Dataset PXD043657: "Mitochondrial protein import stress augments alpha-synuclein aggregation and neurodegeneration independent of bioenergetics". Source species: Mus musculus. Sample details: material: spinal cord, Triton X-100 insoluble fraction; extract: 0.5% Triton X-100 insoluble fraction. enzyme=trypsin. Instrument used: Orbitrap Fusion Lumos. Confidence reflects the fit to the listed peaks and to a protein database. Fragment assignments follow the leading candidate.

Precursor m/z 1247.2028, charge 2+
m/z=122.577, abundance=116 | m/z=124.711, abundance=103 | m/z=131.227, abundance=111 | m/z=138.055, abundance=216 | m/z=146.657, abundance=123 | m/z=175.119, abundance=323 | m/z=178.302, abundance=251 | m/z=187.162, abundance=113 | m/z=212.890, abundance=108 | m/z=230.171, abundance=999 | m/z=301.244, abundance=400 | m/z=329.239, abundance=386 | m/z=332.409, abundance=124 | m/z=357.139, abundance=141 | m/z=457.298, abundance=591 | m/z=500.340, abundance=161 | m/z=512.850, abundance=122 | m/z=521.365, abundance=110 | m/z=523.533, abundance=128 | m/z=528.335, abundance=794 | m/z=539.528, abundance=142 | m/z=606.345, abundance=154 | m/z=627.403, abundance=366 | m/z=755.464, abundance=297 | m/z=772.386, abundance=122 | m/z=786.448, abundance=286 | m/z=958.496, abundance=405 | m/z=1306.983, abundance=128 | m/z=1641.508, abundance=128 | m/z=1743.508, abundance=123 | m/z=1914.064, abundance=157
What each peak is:
| m/z | ion |
|---|---|
| 175.119 | y1 |
| 230.171 | cleaved tag |
| 301.244 | a1 |
| 329.239 | b1 |
| 457.298 | b2 |
| 500.340 | a3 |
| 528.335 | b3 |
| 627.403 | b4 |
| 755.464 | b5 |
| 786.448 | y7 |
| 958.496 | y9 |
Proposed peptide: [TMT6plex]-VQAVQPTLILQDGDVINLGDR, 90%
Formula: C106[13C]4H186N29[15N]O35
Precursor mass error: +4.4 ppm
Intensity explained: 65%
Backbone bonds with an ion: 8 of 20
Source protein: Acyl-coenzyme A thioesterase MBLAC2 (Mblac2, Q8BL86)
Position in protein: 140-160
Organism: Mus musculus
Observed mass: 2492.391 Da
Residues the ladder does not order: P6-D12, G13-D14, V15-D20